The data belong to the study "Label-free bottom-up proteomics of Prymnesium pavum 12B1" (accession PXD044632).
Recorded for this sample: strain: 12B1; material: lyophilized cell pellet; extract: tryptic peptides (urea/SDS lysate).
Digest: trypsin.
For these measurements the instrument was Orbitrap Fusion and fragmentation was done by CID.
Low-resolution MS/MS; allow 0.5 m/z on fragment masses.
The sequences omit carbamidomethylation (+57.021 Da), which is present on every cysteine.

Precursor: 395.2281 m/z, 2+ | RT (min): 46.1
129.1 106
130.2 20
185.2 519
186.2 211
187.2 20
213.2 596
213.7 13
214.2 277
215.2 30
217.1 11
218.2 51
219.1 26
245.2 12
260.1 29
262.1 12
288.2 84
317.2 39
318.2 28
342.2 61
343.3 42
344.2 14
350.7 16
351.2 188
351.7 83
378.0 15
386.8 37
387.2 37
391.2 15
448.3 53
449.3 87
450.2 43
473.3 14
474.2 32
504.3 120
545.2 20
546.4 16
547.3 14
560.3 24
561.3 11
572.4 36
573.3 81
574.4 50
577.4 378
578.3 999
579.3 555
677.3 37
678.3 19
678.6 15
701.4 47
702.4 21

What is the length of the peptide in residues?
It contains 7 residues.

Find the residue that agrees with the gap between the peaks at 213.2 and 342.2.
They sit 129.0 apart, and that matches glutamate (E) (residue mass 129.0).

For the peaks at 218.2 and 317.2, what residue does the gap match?
Gap of 99.0 observed, consistent with residue mass 99.1 for valine (V).

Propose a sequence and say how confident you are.
LVEMVKA (prob. 99%)

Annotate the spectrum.
185.2 (a2), 213.2 (b2), 218.2 (y2), 317.2 (y3), 342.2 (b3), 448.3 (y4), 473.3 (b4), 560.3 (y5-NH3), 561.3 (y5-NH3 iso1), 572.4 (b5), 577.4 (y5)

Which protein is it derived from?
Transketolase (AB1Y20_001619, A0AB34K965), residues 691 to 697.

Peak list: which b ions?
b2, b3, b4 and b5.

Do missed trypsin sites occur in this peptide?
The number of missed sites is 1: after K6.